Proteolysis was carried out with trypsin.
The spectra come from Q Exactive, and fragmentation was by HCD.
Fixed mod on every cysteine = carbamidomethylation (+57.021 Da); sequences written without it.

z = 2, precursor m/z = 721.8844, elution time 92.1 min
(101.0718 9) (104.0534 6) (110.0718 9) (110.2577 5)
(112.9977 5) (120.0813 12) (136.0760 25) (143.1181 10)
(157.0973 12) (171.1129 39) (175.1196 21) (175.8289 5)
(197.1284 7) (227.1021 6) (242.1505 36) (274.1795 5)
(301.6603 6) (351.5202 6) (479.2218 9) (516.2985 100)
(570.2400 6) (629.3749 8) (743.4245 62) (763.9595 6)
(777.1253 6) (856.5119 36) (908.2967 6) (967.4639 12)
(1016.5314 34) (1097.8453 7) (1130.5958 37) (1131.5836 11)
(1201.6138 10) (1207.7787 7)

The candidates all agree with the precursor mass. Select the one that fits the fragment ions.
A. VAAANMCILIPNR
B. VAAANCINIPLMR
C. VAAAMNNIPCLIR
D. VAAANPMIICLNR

Option B. Matched b and y ions by option: 6 for A, 10 for B, 5 for C and 6 for D.

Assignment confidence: 0.99
Ion assignments:
175.1196,y1
516.2985,y4
629.3749,y5
743.4245,y6
856.5119,y7
1016.5314,y8
1130.5958,y9
1201.6138,y10
171.1129,b2
242.1505,b3
570.2400,b6-NH3
143.1181,a2
104.0534,imm. M